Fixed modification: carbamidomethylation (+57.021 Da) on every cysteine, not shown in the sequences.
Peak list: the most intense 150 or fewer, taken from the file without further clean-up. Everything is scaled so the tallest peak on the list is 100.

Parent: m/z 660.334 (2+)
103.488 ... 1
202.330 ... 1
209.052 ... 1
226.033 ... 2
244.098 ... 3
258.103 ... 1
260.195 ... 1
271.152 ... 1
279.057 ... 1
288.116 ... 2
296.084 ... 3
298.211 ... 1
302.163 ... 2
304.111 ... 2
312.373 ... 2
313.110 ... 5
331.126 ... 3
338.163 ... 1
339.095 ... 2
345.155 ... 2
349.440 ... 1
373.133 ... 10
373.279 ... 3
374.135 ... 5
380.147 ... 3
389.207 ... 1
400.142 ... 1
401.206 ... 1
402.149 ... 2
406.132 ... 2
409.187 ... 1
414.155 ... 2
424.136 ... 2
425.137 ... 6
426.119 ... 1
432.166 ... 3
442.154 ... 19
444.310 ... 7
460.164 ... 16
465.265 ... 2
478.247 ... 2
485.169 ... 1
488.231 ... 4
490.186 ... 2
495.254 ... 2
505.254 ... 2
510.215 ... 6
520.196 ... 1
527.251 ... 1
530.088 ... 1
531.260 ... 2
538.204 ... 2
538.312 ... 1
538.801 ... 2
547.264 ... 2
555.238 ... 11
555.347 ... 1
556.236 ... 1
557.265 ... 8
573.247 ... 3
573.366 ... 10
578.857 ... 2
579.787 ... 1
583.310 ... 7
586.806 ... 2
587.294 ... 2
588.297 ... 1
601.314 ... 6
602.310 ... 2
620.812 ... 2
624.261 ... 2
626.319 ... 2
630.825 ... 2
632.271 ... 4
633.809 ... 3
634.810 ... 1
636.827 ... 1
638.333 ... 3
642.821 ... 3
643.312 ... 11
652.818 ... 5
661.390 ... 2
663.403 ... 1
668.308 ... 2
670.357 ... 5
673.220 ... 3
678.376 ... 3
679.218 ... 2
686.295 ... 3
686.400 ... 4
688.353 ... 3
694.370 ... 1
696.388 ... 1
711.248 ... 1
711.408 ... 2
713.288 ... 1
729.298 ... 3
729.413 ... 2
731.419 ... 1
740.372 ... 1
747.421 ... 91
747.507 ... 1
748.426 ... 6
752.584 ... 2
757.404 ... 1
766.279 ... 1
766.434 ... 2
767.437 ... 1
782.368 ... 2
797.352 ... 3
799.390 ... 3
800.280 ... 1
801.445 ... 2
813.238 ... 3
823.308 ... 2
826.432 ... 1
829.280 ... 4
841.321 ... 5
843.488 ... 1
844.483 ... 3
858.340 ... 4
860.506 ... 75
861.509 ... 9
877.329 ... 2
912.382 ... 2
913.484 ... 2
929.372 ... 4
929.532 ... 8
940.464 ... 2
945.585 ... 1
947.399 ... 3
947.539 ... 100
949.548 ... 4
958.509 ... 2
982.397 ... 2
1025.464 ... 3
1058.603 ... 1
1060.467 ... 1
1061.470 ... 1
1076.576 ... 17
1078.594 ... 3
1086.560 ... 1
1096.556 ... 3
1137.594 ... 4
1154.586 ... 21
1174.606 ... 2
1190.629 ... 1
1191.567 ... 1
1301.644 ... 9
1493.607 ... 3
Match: [+42.0106]-SNESLSSEALLK, probability 0.99
PTMs: acetylation on the N-terminus; Intensity explained: 60%; Bonds covered: 9 of 11; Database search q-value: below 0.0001; From protein: GTP cyclohydrolase II (PDIGIT_LOCUS6365, A0A9W4UE33); Protein positions: 2-13; Precursor neutral mass: 1318.653 Da; Stretches of unproven order: L11-K12
Ion assignments: 947.539 y(9), 747.421 y(7), 860.506 y(8), 442.154 b(4)-H2O, 1076.576 y(10), 460.164 b(4), 555.238 b(5)-H2O, 573.366 y(5), 373.133 b(3), 861.509 y(8) iso1, 929.532 y(9)-H2O, 444.310 y(4), 748.426 y(7) iso1, 313.110 internal-NES-H2O, 374.135 b(3) iso1, 929.372 b(9)-H2O, 858.340 b(8)-H2O, 729.298 b(7)-H2O, 331.126 internal-NES, 373.279 y(3), 573.247 b(5), 947.399 b(9), 587.294 y(11)-NH3²⁺, 729.413 y(7)-H2O, 538.801 y(10)²⁺, 304.111 internal-SSE, 586.806 y(11)-H2O²⁺, 465.265 y(9)-H2O²⁺, 288.116 internal-SEA, 843.488 y(8)-NH3, 260.195 y(2), 1060.467 b(10), 556.236 b(5)-H2O iso1, 1190.629 y(11), 298.211 internal-ALL, 1061.470 b(10) iso1, 555.347 y(5)-H2O

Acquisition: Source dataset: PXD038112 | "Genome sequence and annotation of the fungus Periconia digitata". The sample was sourced from Periconia digitata. Protein digestion was performed with trypsin. Instrument used: timsTOF Pro.